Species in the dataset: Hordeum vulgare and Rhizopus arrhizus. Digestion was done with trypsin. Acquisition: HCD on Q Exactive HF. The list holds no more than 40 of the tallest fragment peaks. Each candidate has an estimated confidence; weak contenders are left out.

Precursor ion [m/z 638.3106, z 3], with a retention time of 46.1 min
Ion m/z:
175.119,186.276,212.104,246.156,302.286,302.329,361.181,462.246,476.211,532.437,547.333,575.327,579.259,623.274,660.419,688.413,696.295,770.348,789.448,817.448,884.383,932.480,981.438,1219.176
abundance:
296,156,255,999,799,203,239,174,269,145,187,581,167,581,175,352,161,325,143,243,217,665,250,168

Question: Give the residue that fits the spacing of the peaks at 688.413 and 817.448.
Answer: Measured gap 129.035 versus residue mass 129.043: a match to glutamate (E).

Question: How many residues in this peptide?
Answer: The peptide is 16 residues long.

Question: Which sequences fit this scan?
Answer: RAFSLLEDPNFFDDAR [0.99]

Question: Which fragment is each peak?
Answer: 175.119 [y1], 212.104 [int. PN], 246.156 [y2], 361.181 [y3], 462.246 [b4], 476.211 [y4], 547.333 [a5], 575.327 [b5], 623.274 [y5], 660.419 [a6], 688.413 [b6], 770.348 [y6], 817.448 [b7], 884.383 [y7], 932.480 [b8], 981.438 [y8]